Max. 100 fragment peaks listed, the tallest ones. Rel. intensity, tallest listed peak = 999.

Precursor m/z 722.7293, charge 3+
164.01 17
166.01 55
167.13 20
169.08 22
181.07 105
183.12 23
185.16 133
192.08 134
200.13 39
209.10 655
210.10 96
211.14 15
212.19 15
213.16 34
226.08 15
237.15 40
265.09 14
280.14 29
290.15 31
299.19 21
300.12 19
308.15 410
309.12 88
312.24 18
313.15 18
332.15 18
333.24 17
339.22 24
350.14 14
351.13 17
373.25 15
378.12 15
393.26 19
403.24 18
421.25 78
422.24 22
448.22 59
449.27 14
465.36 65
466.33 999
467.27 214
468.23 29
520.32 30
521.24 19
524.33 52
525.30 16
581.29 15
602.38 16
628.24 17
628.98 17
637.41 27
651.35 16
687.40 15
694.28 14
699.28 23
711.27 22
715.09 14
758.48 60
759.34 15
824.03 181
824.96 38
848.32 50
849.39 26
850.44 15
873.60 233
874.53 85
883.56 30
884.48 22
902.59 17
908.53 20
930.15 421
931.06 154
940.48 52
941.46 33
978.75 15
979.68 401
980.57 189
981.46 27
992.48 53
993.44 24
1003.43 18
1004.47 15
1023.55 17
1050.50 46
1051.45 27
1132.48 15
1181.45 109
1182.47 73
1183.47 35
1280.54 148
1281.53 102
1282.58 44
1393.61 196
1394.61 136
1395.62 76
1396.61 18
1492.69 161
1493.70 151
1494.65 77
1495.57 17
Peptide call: AHVIVMAATNR(+10.01)PNSIDPALR(+10.01)
Reliability: 0.99
Modified residues: a heavy SILAC label on R11 and a heavy SILAC label on R20 | Theoretical neutral mass: 2165.1642 Da | Precursor mass error: +0.8 ppm | From protein: Transitional endoplasmic reticulum ATPase (VCP, P55072) | Position in protein: 339-358 | Observed mass: 2165.166 Da
Explained peaks: 185.16 [y1], 466.33 [y4], 992.48 [y9], 758.48 [y14++], 824.03 [y15++], 873.60 [y16++], 930.15 [y17++], 979.68 [y18++], 209.10 [b2], 308.15 [b3], 421.25 [b4], 520.32 [b5], 192.08 [b2-NH3], 290.15 [b3-H2O], 181.07 [a2], 422.24 [b4 isotope], 467.27 [y4 isotope], 993.44 [y9 isotope]

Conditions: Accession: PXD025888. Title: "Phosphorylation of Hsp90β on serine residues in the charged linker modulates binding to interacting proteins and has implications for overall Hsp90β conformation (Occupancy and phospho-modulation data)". Taxon: Homo sapiens. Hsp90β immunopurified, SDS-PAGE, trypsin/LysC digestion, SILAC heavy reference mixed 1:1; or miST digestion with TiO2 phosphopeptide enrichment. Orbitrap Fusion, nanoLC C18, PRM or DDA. The instrument used was Orbitrap Fusion. Low-resolution MS/MS; allow 0.5 m/z on fragment masses.